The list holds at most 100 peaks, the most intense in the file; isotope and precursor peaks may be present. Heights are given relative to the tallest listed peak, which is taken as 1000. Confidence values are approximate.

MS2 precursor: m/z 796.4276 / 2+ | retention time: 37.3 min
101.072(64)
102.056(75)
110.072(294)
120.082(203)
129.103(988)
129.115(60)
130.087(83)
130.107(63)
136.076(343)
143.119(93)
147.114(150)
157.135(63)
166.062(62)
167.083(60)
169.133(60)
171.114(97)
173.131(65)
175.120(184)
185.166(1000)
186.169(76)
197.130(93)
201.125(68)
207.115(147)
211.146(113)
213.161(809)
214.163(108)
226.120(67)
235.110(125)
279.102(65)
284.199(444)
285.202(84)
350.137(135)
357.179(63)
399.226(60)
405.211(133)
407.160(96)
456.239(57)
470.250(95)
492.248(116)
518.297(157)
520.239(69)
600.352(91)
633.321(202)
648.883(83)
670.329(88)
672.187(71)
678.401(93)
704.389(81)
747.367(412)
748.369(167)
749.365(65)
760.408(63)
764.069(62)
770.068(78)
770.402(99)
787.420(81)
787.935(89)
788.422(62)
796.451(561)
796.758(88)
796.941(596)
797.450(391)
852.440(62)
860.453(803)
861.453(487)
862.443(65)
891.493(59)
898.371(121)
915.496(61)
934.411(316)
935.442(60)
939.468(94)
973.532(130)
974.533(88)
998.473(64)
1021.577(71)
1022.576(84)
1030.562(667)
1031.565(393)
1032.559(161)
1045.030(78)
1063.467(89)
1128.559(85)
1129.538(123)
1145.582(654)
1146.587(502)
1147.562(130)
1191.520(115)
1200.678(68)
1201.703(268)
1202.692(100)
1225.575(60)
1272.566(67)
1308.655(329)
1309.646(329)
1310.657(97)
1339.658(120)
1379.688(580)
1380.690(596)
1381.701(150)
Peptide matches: {"LVAYDGIINDITER": "99%"}
Elemental formula: C70H114N18O24
Share of listed intensity explained: 55%
Backbone bonds with an ion: 11 of 13
Precursor neutral mass: 1590.841 Da
Labelled peaks: 175.120 is y_1 | 405.211 is y_3 | 518.297 is y_4 | 633.321 is y_5 | 747.367 is y_6 | 860.453 is y_7 | 973.532 is y_8 | 1030.562 is y_9 | 1145.582 is y_10 | 1308.655 is y_11 | 1379.688 is y_12 | 213.161 is b_2 | 284.199 is b_3 | 1128.559 is y_10-NH3 | 185.166 is a_2 | 787.420 is parent-H2O++ | 143.119 is internal VA-CO | 171.114 is internal VA | 207.115 is internal AY-CO | 235.110 is internal AY | 350.137 is internal AYD | 399.226 is internal DGII | 407.160 is internal AYDG | 102.056 is immonium E | 129.115 is immonium R | 136.076 is immonium Y | 186.169 is a_2 iso1 | 214.163 is b_2 iso1 | 285.202 is b_3 iso1 | 748.369 is y_6 iso1 | 861.453 is y_7 iso1 | 974.533 is y_8 iso1 | 1031.565 is y_9 iso1 | 1146.587 is y_10 iso1 | 1380.690 is y_12 iso1 | 1381.701 is y_12 iso2

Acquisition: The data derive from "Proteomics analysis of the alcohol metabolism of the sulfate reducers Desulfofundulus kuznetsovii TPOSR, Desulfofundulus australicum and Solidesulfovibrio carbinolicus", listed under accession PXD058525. Experimental condition: material: cells; genotype: wild type; treatment: electron donor: methanol; dose: 20 mM; medium: sulfate basal medium with cobalt and vitamin B12; time: mid-exponential phase. Proteins were digested with trypsin. The mass spectrometer used was Orbitrap Exploris 480, with HCD as the fragmentation method.